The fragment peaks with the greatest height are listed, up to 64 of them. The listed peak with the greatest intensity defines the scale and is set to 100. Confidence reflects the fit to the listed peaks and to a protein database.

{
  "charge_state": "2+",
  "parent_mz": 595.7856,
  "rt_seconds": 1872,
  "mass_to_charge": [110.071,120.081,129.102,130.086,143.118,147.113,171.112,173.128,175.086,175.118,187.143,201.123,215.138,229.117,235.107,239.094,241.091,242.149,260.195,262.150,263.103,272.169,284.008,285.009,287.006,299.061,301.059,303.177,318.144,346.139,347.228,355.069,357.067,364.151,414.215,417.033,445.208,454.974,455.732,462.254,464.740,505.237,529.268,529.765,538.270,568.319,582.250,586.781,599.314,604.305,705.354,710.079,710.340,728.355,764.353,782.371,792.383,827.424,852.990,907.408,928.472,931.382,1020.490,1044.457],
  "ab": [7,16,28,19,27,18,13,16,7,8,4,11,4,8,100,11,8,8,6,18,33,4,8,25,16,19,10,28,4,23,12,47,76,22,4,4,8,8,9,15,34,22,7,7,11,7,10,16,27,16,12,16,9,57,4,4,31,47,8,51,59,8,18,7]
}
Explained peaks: 147.113 y1 +K, 260.195 y2 +L, 347.228 y3 +S, 462.254 y4 +D, 599.314 y5 +H, 728.355 y6 +E, 827.424 y7 +V, 414.215 y7²⁺, 928.472 y8 +T, 464.740 y8²⁺, 538.270 y9²⁺ +F, 263.103 b2 +DF, 364.151 b3 +T, 931.382 b8, 1044.457 b9 +L, 129.102 y1-H2O, 130.086 y1-NH3, 710.340 y6-H2O, 455.732 y8-H2O²⁺, 529.268 y9-H2O²⁺, 529.765 y9-NH3²⁺, 346.139 b3-H2O, 445.208 b4-H2O, 235.107 a2, 586.781 precursor-H2O²⁺, 173.128 internal TV-CO, 201.123 internal TV, 229.117 internal VE, 110.071 Imm-H, 120.081 Imm-F
Proposed peptides: {"DFTVEHDSLK": "99%"}
Precursor error: -4.1 ppm
Bond coverage: 9 of 9

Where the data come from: The sample was prepared from Homo sapiens. The experiment used HCD for fragmentation.